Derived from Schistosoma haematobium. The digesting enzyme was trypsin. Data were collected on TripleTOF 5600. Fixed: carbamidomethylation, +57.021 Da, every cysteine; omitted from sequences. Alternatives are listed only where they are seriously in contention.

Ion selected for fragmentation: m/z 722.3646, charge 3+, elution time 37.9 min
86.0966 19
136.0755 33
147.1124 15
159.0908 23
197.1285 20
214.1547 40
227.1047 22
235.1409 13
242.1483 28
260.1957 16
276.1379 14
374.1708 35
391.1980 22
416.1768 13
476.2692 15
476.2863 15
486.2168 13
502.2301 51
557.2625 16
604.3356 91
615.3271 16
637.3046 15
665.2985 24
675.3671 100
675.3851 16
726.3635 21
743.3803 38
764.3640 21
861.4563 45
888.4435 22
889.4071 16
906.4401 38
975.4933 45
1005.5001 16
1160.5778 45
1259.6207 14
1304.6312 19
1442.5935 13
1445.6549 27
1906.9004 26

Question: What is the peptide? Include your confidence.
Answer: QIPEFQYVGQNWAGATDIK (0.99)

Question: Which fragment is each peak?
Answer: 147.1124 -> y1, 260.1957 -> y2, 476.2692 -> y4, 604.3356 -> y6, 675.3671 -> y7, 861.4563 -> y8, 975.4933 -> y9, 1160.5778 -> y11, 1259.6207 -> y12, 242.1483 -> b2, 615.3271 -> b5, 743.3803 -> b6, 906.4401 -> b7, 1005.5001 -> b8, 1304.6312 -> b11, 1906.9004 -> y17-NH3, 726.3635 -> b6-NH3, 888.4435 -> b7-H2O, 889.4071 -> b7-NH3, 214.1547 -> a2, 227.1047 -> int PE, 276.1379 -> int FQ, 374.1708 -> int PEF, 391.1980 -> int QYV, 486.2168 -> int GQNW, 502.2301 -> int PEFQ, 665.2985 -> int PEFQY, 764.3640 -> int PEFQYV, 86.0966 -> imm L/I, 136.0755 -> imm Y, 159.0908 -> imm W